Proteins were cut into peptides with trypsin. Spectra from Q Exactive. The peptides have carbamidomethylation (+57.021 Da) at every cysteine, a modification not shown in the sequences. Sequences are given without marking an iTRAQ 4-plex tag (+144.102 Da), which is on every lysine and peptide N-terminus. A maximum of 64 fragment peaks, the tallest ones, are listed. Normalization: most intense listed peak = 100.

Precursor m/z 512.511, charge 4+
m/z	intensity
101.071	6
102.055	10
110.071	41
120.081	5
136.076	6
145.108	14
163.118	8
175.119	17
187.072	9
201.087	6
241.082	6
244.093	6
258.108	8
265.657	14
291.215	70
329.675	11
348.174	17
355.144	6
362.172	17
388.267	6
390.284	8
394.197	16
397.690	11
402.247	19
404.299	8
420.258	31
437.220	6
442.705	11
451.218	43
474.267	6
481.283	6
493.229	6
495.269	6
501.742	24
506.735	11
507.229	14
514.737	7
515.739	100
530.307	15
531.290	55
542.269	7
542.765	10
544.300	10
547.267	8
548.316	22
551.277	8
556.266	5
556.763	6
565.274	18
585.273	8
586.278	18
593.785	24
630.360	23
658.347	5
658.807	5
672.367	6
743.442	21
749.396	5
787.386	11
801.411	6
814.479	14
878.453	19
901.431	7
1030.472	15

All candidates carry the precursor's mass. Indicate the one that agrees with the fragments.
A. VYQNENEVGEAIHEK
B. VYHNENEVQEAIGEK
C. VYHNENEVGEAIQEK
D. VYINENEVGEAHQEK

Option C, VYHNENEVGEAIQEK.

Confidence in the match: 0.99
Explained peaks: 101.07 -> immonium Q; 102.06 -> immonium E; 110.07 -> immonium H; 136.08 -> immonium Y; 145.11 -> tag ion; 187.07 -> int GE; 201.09 -> int EA; 244.09 -> int NE; 258.11 -> int QE; 265.66 -> y3-H2O++; 291.22 -> y1; 329.68 -> b4++; 394.20 -> b5++; 402.25 -> y2-H2O; 420.26 -> y2; 442.71 -> b6-NH3++; 451.22 -> b6++; 506.74 -> b7-H2O++; 507.23 -> b7-NH3++; 515.74 -> b7++; 530.31 -> y3-H2O; 531.29 -> y3-NH3; 544.30 -> b3; 548.32 -> y3; 556.27 -> b8-H2O++; 556.76 -> b8-NH3++; 565.27 -> b8++; 585.27 -> b9-NH3++; 593.79 -> b9++; 658.35 -> b4; 787.39 -> b5; 901.43 -> b6; 1030.47 -> b7